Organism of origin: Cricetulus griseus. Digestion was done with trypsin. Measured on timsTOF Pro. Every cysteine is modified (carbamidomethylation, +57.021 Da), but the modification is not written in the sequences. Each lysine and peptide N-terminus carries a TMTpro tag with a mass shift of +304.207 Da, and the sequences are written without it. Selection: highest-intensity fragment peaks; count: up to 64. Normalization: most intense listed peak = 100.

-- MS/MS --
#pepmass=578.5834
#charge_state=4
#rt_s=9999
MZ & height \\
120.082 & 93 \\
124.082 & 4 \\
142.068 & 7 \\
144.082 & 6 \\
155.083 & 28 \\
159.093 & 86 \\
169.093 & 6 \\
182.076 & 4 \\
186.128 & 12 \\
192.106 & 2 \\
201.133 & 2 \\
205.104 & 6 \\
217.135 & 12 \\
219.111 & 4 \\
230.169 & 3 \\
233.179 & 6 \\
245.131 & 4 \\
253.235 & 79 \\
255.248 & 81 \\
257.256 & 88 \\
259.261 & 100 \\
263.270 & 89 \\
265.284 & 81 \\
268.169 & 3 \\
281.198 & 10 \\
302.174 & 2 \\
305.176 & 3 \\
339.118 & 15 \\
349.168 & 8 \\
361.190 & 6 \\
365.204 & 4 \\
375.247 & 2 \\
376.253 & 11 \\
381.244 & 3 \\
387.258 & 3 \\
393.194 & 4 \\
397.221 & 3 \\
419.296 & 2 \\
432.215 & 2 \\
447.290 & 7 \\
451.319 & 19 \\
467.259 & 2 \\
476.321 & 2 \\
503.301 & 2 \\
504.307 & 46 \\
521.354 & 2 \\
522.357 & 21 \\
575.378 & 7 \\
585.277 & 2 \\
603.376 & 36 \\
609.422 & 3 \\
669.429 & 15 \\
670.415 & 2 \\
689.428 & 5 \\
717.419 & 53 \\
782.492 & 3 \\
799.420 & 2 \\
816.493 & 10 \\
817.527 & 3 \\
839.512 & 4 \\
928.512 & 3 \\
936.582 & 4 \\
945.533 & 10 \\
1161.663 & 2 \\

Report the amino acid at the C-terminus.
K, that is, lysine.

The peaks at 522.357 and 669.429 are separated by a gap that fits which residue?
Spacing 147.072 -> phenylalanine (F), residue mass 147.068.

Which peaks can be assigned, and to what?
120.082  imm. F
159.093  imm. W
376.253  b1
419.296  a2
447.290  b2
451.319  y1
476.321  a3
504.307  b3
522.357  y2
603.376  b4
669.429  y3
689.428  a5
717.419  b5
816.493  b6
928.512  b7-NH3
936.582  y6
945.533  b7

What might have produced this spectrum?
AAGVNVEPFWPGLFAK
Reliability: very high, 99%